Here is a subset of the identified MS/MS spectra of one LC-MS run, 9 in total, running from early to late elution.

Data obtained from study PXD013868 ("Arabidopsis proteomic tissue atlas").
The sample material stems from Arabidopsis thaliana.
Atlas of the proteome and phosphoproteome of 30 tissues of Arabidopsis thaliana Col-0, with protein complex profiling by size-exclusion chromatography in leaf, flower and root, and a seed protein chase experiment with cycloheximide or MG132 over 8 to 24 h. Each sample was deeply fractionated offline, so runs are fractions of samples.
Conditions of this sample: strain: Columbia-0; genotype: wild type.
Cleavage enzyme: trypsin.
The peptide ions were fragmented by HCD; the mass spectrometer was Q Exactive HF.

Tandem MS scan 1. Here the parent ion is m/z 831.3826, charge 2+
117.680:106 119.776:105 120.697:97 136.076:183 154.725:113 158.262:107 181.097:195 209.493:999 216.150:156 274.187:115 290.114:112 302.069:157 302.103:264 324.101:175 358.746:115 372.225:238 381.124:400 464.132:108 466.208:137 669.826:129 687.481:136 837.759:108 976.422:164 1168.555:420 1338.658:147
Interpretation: YC[Carbamidomethyl]GISYEEKEEVR
Certainty: 0.90
Mods: carbamidomethylation on C2 | Measured neutral mass: 1660.751 Da
Explained peaks:
- 136.08: imm(Y)
- 274.19: y2
- 324.10: b2
- 381.12: b3
- 669.83: y11^2
- 1168.56: y9
- 1338.66: y11

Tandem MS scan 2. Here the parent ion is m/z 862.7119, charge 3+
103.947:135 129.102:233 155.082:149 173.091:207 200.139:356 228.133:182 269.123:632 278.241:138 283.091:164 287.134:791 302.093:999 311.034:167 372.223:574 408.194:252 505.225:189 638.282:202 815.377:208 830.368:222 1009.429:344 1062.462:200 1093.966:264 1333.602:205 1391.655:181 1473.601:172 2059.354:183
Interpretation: ATNIDDVDKTM[Oxidation]DEINEQTENM[Oxidation]K
Certainty: 0.90
Mods: oxidation on M11 and oxidation on M21 | Measured neutral mass: 2585.114 Da
Explained peaks:
- 129.10: y1-18
- 155.08: b2-18
- 173.09: b2
- 200.14: internal-NI-28
- 228.13: internal-NI
- 269.12: y4^2
- 287.13: b3
- 408.19: y3
- 505.23: y8^2
- 638.28: y5
- 1009.43: y8
- 1093.97: y18^2

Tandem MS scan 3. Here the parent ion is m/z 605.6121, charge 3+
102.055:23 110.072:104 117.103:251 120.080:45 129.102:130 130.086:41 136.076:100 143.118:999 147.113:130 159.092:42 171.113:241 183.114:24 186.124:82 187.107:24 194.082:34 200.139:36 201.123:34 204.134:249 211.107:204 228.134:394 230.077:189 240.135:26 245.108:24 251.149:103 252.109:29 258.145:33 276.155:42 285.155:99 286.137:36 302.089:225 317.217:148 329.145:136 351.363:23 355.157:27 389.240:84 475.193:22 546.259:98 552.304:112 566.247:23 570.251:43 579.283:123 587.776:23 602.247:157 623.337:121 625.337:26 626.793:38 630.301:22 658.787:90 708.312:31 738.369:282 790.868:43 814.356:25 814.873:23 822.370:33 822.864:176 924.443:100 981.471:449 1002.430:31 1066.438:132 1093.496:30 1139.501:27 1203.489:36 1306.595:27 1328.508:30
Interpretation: GLDNVLHNEEDM[Oxidation]DIGK
Certainty: 0.99
Mods: oxidation on M12 | Measured neutral mass: 1813.814 Da
Explained peaks:
- 102.06: imm(E)
- 110.07: imm(H)
- 129.10: y1-18
- 130.09: y1-17
- 143.12: a2
- 147.11: y1
- 171.11: b2
- 186.12: y2-18
- 187.11: y2-17
- 204.13: y2
- 230.08: internal-DN
- 251.15: internal-LH
- 252.11: internal-HN
- 258.15: a3
- 286.14: b3
- 317.22: y3
- 329.15: internal-DNV
- 570.25: y10-64^2
- 579.28: y5
- 602.25: y10^2
- 626.79: y11-64^2
- 658.79: y11^2
- 814.36: y14-17^2
- 822.86: y14^2
- 1002.43: y9-64
- 1066.44: y9
- 1139.50: y10-64
- 1203.49: y10

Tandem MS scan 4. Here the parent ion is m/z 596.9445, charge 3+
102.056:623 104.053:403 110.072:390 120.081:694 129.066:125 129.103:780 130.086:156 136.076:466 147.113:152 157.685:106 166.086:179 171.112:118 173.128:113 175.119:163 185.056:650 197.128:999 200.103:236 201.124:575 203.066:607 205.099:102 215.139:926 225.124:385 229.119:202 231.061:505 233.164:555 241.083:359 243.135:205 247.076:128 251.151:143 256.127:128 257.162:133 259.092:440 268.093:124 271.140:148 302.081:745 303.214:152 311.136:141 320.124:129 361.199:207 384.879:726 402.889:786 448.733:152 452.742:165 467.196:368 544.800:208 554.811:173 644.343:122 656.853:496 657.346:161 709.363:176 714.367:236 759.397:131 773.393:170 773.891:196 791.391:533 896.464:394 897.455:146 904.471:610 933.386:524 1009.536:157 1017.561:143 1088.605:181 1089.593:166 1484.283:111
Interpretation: DDMDGFVLHLQNEQK
Certainty: 0.99
Mods: none | Measured neutral mass: 1787.812 Da
Explained peaks:
- 102.06: imm(E)
- 104.05: imm(M)
- 110.07: imm(H)
- 120.08: imm(F)
- 129.10: y1-18
- 130.09: y1-17
- 147.11: y1
- 203.07: a2
- 231.06: b2
- 257.16: y2-18
- 320.12: internal-DGF
- 448.73: y7^2
- 554.81: y9^2
- 656.85: y11^2
- 714.37: y12^2
- 759.40: y6
- 896.46: y7
- 1009.54: y8

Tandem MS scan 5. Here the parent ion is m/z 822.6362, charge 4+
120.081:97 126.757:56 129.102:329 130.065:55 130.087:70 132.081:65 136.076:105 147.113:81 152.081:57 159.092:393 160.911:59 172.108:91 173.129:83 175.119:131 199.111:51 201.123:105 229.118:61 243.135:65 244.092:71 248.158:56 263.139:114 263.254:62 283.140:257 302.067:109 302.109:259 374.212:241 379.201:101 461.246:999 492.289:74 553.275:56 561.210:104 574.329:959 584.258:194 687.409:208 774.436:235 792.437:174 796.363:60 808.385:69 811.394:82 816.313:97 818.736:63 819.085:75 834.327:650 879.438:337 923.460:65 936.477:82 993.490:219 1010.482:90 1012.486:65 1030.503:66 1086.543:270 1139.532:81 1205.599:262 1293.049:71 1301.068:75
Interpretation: SDDKDSWPGQWDISSAGHISAGDTSLLSAQR
Certainty: 0.90
Mods: none | Measured neutral mass: 3286.516 Da
Explained peaks:
- 159.09: imm(W)
- 173.13: internal-IS-28
- 175.12: y1
- 201.12: internal-IS
- 229.12: internal-DI
- 244.09: internal-AGD
- 283.14: internal-PGQ
- 374.21: y3
- 461.25: y4
- 561.21: b5
- 574.33: y5
- 687.41: y6
- 774.44: y7
- 816.31: b7-18
- 818.74: y24^3
- 834.33: b7
- 879.44: y18^2
- 993.49: y20^2
- 1030.50: y10-17
- 1086.54: y21^2
- 1205.60: y12
- 1301.07: b25^2

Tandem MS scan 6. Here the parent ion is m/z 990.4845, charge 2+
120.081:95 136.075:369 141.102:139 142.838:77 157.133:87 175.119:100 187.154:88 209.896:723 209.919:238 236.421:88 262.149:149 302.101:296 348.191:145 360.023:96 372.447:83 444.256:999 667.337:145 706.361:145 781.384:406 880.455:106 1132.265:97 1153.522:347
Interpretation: LAYYGM[Oxidation]GTNLVNYLESR
Certainty: 0.90
Mods: oxidation on M6 | Protein: Protein NRT1/ PTR FAMILY 8.1 (NPF8.1, Q9M390) | Position in protein: 43-59 | Measured neutral mass: 1978.954 Da
Explained peaks:
- 136.08: imm(Y)
- 157.13: a2
- 175.12: y1
- 262.15: y2
- 348.19: b3
- 667.34: y5
- 781.38: y6
- 880.46: y7

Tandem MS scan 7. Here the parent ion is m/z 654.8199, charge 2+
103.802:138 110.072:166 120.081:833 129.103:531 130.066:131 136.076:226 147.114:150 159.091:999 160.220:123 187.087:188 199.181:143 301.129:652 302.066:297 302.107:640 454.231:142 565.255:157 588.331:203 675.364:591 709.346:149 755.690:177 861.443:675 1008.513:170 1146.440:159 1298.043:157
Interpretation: GGWFWSGDLGVK
Certainty: 0.90
Mods: none | Measured neutral mass: 1307.625 Da
Explained peaks:
- 120.08: imm(F)
- 129.10: y1-18
- 147.11: y1
- 159.09: imm(W)
- 301.13: b3
- 588.33: y6
- 675.36: y7
- 861.44: y8
- 1008.51: y9

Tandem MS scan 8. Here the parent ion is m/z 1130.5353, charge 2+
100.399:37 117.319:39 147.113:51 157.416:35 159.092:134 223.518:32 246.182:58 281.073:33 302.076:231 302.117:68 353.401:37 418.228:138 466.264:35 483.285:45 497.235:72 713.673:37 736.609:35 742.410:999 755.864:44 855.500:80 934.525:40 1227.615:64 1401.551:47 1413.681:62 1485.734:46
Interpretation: VSWSMANAGEEGWIPNIGDVK
Certainty: 0.90
Mods: none | Measured neutral mass: 2259.056 Da
Explained peaks:
- 147.11: y1
- 159.09: imm(W)
- 246.18: y2
- 418.23: y4
- 497.24: internal-PNIGD
- 742.41: y7
- 855.50: y8
- 1227.62: y11
- 1413.68: y13

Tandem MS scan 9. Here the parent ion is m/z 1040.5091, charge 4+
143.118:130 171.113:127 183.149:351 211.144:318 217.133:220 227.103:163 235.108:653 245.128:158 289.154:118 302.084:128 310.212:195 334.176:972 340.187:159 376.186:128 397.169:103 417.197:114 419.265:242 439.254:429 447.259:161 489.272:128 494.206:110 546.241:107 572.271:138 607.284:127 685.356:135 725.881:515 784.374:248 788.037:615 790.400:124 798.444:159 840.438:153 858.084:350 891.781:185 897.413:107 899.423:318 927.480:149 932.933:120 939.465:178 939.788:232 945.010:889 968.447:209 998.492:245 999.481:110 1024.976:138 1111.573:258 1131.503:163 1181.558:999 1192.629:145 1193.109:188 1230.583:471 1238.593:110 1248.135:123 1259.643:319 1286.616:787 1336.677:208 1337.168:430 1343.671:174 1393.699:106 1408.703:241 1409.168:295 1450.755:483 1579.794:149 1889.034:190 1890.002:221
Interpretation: AVGGESALLETSLDPFPLPTDIASSENVIGKEEEDC[Carbamidomethyl]GRR
Certainty: 0.90
Mods: carbamidomethylation on C36 | Measured neutral mass: 4158.007 Da
Explained peaks:
- 143.12: a2
- 171.11: b2
- 417.20: internal-TSLD
- 572.27: b7
- 685.36: b8
- 788.04: y21^3
- 798.44: b9
- 858.08: y23^3
- 927.48: b10
- 932.93: y16^2
- 939.47: y25^3
- 968.45: y17^2
- 1024.98: y18^2
- 1181.56: y21^2
- 1286.62: y23^2
- 1343.67: b14
- 1408.70: y25^2